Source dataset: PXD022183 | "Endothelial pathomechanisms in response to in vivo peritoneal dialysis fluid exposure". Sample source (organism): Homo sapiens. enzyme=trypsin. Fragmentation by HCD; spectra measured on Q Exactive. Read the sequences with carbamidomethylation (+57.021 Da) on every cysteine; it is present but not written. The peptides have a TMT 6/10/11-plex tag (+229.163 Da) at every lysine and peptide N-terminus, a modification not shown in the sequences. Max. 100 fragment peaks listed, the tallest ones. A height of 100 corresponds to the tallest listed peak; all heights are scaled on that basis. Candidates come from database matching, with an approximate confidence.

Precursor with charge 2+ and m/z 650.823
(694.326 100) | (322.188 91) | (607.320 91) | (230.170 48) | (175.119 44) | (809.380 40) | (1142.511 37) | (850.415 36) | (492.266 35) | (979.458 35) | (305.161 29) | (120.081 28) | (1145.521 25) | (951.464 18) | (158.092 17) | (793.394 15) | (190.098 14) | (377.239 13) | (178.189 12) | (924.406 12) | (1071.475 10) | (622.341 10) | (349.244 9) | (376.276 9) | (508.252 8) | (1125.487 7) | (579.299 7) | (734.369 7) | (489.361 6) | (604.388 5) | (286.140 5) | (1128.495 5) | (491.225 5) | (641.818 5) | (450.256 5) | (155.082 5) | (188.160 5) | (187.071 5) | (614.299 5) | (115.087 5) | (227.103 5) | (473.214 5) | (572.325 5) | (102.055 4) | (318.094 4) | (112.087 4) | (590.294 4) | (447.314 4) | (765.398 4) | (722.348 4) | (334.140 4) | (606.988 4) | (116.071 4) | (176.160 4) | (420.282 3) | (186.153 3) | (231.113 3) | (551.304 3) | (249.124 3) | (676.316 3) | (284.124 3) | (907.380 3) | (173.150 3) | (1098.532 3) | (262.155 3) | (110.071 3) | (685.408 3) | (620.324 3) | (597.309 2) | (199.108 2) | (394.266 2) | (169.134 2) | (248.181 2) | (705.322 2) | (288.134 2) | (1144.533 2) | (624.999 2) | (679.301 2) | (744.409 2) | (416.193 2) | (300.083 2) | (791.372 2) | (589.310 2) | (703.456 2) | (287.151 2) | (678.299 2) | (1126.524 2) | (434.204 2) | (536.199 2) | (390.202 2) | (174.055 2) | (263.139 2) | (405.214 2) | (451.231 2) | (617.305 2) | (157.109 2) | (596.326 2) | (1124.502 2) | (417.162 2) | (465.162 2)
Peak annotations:
- 102.055: imm. E
- 112.087: imm. R-NH3
- 120.081: imm. F
- 157.109: y1-H2O
- 158.092: y1-NH3
- 175.119: y1
- 187.071: GE internal
- 230.170: cleaved tag
- 286.140: VGE internal
- 300.083: DSD-H2O internal
- 305.161: y2-NH3
- 318.094: DSD internal
- 322.188: y2
- 334.140: GEF internal
- 349.244: a1
- 377.239: b1
- 417.162: DSDV internal
- 434.204: y3-NH3
- 451.231: y3
- 491.225: y4-NH3
- 492.266: b2
- 508.252: y4
- 551.304: a3
- 579.299: b3
- 589.310: y5-H2O
- 590.294: y5-NH3
- 607.320: y5
- 641.818: parent-H2O 2+
- 676.316: b4-H2O
- 694.326: b4
- 705.322: y6-NH3
- 722.348: y6
- 765.398: a5
- 791.372: y7-H2O
- 793.394: b5
- 809.380: y7
- 850.415: b6
- 907.380: y8-NH3
- 924.406: y8
- 951.464: a7
- 979.458: b7
- 1098.532: a8
- 1126.524: b8
Call: FDSDVGEFR (firm, 99%)
PTMs: only the fixed ones; Elemental formula: C55[13C]4H86N13[15N]O19; Theoretical neutral mass: 1299.6298 Da; Precursor neutral mass: 1299.631 Da